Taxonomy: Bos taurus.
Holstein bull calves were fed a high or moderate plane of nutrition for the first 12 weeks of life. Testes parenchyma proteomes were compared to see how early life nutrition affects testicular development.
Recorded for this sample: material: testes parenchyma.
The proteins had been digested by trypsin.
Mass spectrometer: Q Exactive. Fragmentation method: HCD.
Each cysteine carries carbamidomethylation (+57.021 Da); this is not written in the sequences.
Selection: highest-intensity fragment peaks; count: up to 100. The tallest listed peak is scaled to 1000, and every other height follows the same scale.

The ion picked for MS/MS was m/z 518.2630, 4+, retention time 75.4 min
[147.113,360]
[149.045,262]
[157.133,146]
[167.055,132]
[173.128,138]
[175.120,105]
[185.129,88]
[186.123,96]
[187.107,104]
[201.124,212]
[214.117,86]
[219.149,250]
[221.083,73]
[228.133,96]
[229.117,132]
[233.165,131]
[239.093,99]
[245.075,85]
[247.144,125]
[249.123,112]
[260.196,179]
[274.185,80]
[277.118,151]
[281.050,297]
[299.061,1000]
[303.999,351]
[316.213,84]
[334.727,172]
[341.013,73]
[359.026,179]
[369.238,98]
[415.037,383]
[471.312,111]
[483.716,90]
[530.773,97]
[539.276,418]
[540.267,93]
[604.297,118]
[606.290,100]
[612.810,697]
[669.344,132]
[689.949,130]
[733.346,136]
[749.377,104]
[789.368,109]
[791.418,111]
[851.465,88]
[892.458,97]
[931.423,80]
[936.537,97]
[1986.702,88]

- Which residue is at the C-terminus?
  Lysine (K).

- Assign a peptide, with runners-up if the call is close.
  FVIDEELFGQTHQHELK, 0.99

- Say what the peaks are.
  y1 147.113, a2 219.149, b2 247.144, y2 260.196, y9++ 539.276, b5 604.297, y10++ 612.810, y11++ 669.344, b6 733.346, y6 791.418, y7 892.458